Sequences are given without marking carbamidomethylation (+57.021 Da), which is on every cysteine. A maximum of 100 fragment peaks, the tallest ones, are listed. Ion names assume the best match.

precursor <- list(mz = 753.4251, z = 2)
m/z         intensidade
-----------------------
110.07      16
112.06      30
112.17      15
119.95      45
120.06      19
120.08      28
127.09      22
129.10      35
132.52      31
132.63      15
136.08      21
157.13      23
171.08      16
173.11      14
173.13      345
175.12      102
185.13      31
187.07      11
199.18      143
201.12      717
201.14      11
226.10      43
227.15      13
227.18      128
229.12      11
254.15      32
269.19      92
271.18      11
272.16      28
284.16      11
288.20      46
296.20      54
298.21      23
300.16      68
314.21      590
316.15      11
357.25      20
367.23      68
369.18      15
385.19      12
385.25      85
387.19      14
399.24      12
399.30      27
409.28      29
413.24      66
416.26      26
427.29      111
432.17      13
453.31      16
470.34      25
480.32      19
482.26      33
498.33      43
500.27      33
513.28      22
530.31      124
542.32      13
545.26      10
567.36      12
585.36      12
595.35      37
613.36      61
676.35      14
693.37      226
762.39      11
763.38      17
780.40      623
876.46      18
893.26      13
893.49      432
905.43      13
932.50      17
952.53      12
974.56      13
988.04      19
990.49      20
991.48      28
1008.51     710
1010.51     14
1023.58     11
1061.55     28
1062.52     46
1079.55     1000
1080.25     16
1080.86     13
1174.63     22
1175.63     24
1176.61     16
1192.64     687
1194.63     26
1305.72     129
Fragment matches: y1 +R at 175.12, y2 +L at 288.20, y3 +Q at 416.26, y4 +N at 530.31, y5 +Y at 693.37, y6 +S at 780.40, y7 +L at 893.49, y8 +D at 1008.51, y9 +A at 1079.55, y10 +L at 1192.64, y11 +I at 1305.72, b2 +SL at 201.12, b3 +I at 314.21, b4 +L at 427.29, b5 +A at 498.33, b6 +D at 613.36, y2-NH3 at 271.18, y3-NH3 at 399.24, y4-NH3 at 513.28, y6-H2O at 762.39, y6-NH3 at 763.38, y7-NH3 at 876.46, y8-NH3 at 991.48, y9-H2O at 1061.55, y9-NH3 at 1062.52, y10-H2O at 1174.63, b3-H2O at 296.20, b4-H2O at 409.28, b5-H2O at 480.32, b6-H2O at 595.35, a2 at 173.13, a4 at 399.30, a5 at 470.34, a6 at 585.36, internal LA-CO at 157.13, internal LA at 185.13, internal AD at 187.07, internal LI-CO at 199.18, internal LI at 227.18, internal DL at 229.12, internal ILA at 298.21, internal LAD at 300.16, internal DLS at 316.15, internal ADLS at 387.19, internal ILAD at 413.24, imm Y at 136.08, y10-H2O isotope at 1175.63
Leading candidate: SLILADLSYNQLR (confident)
Modifications: none
Precursor mass error: +7.1 ppm
Matched intensity: 87%
Measured neutral mass: 1504.836 Da
Residues the ladder does not order: S1-L2

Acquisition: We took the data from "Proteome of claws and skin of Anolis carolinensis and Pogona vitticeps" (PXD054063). The study covers Anolis carolinensis and Pogona vitticeps. The study tests whether genes linked to claws (hair keratin homologs and epidermal differentiation complex genes EDYM1 and EDCCs) are expressed as proteins in lizard claws. Claws or claw-bearing toes and skin of the green anole and bearded dragon were compared by shotgun proteomics. Experimental condition: material: back skin. enzyme=trypsin. Spectra from Orbitrap Exploris 480, fragmentation method HCD.